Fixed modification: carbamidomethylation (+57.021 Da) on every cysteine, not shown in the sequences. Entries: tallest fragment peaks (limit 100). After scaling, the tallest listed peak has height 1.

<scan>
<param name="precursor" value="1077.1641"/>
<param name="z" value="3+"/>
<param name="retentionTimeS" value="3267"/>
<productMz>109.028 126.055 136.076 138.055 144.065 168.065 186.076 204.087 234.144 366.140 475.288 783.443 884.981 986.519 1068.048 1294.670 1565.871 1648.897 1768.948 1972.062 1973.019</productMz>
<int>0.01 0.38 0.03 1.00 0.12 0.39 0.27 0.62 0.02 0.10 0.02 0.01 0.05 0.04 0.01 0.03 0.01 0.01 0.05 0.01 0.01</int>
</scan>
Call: none found
Precursor neutral mass: 3228.470 Da

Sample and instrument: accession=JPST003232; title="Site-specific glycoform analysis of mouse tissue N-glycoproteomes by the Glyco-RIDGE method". Sample: Mus musculus. Sample details: material: stomach. The digesting enzyme was trypsin. Acquired on LTQ Orbitrap Velos.